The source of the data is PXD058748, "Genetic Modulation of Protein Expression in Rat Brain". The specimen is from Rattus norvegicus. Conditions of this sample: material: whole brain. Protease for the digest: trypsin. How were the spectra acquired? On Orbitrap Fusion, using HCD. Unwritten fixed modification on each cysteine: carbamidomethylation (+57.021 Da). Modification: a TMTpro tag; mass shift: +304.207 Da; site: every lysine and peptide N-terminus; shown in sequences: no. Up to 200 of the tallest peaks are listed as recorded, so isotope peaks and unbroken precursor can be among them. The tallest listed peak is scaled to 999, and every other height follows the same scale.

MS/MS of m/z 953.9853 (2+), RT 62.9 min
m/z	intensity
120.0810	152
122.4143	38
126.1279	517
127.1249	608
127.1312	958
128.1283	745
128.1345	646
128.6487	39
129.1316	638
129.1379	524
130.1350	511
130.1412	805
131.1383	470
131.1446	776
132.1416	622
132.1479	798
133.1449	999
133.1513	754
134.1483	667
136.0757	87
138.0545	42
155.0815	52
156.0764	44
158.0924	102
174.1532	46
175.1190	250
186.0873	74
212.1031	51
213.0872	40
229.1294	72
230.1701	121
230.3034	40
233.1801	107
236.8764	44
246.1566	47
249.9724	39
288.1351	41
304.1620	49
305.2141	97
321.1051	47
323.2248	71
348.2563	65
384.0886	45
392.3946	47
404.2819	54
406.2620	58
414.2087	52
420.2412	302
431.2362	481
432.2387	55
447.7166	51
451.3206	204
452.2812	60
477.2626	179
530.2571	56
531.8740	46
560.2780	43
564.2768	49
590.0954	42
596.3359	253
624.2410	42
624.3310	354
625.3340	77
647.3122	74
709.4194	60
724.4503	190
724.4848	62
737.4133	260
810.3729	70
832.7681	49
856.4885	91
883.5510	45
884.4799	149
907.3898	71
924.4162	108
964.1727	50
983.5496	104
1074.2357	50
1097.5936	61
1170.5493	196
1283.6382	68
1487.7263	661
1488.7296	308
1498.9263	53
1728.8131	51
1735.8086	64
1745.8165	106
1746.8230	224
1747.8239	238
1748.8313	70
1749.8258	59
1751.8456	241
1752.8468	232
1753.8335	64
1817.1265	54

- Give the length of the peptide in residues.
  The peptide has 14 residues.

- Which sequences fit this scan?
  DGFIFVNYSEGQAR
Confidence: almost certain, 99%

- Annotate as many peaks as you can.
  133.1449: reporter ion
127.1312: reporter ion
130.1412: reporter ion
132.1479: reporter ion
131.1446: reporter ion
133.1513: reporter ion
128.1283: reporter ion
134.1483: reporter ion
1487.7263: y13
128.1345: reporter ion
129.1316: reporter ion
132.1416: reporter ion
127.1249: reporter ion
129.1379: reporter ion
126.1279: reporter ion
130.1350: reporter ion
431.2362: y4
131.1383: reporter ion
624.3310: b3
1488.7296: y13 isotope
420.2412: b1
737.4133: b4
596.3359: a3
175.1190: y1
1170.5493: y10
477.2626: b2
120.0810: immonium F
884.4799: b5
924.4162: y8
983.5496: b6
158.0924: y1-NH3
305.2141: cleaved tag
856.4885: a5
136.0757: immonium Y
625.3340: b3 isotope
186.0873: int. GQ
647.3122: y6
229.1294: y2-NH3
907.3898: y8-NH3
810.3729: y7
1283.6382: y11
1097.5936: b7
709.4194: a4
432.2387: y4 isotope
414.2087: y4-NH3
246.1566: y2
560.2780: y5

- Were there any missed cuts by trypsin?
  No.